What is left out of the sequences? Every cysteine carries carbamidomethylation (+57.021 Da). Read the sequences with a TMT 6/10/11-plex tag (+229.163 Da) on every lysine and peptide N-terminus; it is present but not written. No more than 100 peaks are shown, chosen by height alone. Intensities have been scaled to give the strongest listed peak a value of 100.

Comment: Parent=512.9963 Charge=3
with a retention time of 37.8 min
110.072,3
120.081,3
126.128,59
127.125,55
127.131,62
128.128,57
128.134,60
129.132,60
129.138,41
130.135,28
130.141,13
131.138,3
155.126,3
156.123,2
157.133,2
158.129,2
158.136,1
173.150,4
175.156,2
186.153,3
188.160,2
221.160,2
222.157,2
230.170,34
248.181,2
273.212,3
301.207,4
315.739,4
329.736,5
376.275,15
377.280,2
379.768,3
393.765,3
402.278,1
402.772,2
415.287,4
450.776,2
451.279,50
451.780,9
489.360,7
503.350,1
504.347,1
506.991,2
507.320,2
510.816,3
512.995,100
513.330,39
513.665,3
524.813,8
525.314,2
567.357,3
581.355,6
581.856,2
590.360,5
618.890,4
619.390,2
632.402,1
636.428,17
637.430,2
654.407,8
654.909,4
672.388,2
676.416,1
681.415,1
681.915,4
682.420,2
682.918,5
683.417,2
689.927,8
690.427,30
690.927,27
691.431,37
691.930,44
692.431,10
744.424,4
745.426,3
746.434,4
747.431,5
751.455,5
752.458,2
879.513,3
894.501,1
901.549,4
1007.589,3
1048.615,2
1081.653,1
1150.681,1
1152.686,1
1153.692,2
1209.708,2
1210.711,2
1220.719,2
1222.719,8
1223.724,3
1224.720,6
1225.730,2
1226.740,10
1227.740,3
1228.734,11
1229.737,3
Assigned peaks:
* 376.28 = y1
* 489.36 = y2
* 636.43 = y3
* 751.46 = y4
* 879.51 = y5
* 618.89 = y6^2
* 301.21 = b1
* 329.74 = b2^2
* 393.77 = b3^2
* 901.55 = b4
* 451.28 = b4^2
* 1048.62 = b5
* 524.81 = b5^2
* 581.36 = b6^2
* 273.21 = a1
* 506.99 = prec-18^3
* 507.32 = prec-17^3
* 513.00 = prec^3
* 120.08 = immonium F
* 230.17 = intact tag
* 126.13 = reporter
* 127.13 = reporter
* 127.13 = reporter
* 128.13 = reporter
* 128.13 = reporter
* 129.13 = reporter
* 129.14 = reporter
* 130.14 = reporter
* 130.14 = reporter
* 131.14 = reporter
* 377.28 = y1 M+1
* 451.78 = b4^2 M+1
* 513.33 = prec^3 M+1
* 513.67 = prec^3 M+2
* 525.31 = b5^2 M+1
* 581.86 = b6^2 M+1
* 619.39 = y6^2 M+1
* 637.43 = y3 M+1
* 752.46 = y4 M+1
Putative peptide: AKQDFLK
Reliability: near certain, 99%
Mods: only the fixed ones
Calculated monoisotopic mass: 1535.9644 Da
Mass error: +1.7 ppm
Share of listed intensity explained: 70%
Backbone bonds with an ion: 6 of 6
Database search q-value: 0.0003
Order not shown by the fragments: none

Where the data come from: The biological material was derived from Rattus norvegicus. The protease here was trypsin. Spectra were acquired by HCD fragmentation; the instrument was Q Exactive.